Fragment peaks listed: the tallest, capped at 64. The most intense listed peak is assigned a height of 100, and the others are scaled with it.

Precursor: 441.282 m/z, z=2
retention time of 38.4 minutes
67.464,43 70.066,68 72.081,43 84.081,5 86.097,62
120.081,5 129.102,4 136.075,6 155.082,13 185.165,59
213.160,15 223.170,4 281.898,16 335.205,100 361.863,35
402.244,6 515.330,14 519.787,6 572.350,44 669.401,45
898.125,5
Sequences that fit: {"VIPGINLR": "99%"}
Mods: none
Calculated monoisotopic mass: 880.5494 Da
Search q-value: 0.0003
Protein match: Membrane-anchored lipid-binding protein YSP2 (YSP2, Q06681)
Organism: Saccharomyces cerevisiae
Order taken from the database: V1-I2, N6-R8
Identified fragments:
335.21: y6++
70.07: Imm-P
86.10: Imm-L/I
185.17: a2+
669.40: y6+
572.35: y5+
72.08: Imm-V
213.16: b2+
515.33: y4+
155.08: internal PG
402.24: y3+

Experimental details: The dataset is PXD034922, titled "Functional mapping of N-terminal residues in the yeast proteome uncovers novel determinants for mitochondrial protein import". Species of origin: Saccharomyces cerevisiae. Sample conditions: strain: BY4741; material: cells; genotype: MAK3-protein A tagged; treatment: bait Mak3p (NatC); extract: IgG affinity purification of translating ribosomes (sel-TRAP). Digestion of the proteins employed trypsin. The spectra come from Q Exactive, and fragmentation was by HCD.